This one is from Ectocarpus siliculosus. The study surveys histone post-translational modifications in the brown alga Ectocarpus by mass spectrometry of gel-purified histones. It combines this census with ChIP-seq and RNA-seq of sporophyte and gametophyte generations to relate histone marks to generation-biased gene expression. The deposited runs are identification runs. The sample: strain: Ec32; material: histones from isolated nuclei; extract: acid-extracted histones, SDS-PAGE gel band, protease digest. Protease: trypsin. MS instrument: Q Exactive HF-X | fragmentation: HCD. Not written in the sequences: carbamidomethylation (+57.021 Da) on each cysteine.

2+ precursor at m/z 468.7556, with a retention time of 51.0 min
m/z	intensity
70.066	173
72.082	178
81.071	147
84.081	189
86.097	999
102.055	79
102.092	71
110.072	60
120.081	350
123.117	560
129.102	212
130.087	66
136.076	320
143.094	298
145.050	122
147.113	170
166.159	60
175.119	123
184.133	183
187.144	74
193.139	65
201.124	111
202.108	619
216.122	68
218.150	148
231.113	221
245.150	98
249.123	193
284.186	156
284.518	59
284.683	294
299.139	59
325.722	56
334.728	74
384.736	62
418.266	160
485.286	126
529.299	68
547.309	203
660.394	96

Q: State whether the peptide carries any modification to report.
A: Modifications to report: none.

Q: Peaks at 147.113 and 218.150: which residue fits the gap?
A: The spacing comes out at 71.037. That corresponds to alanine (A), residue mass 71.037.

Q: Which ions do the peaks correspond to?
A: 147.11 y1+, 218.15 y2+, 418.27 y4+, 547.31 y5+, 660.39 y6+, 129.10 y1-H2O+, 130.09 y1-NH3+, 201.12 y2-NH3+, 529.30 y5-H2O+, 102.06 a1+, 249.12 a2+, 84.08 K-NH3 immonium, 86.10 L/I immonium, 120.08 F immonium

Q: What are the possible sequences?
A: EFIESLAK
Est. probability: 0.99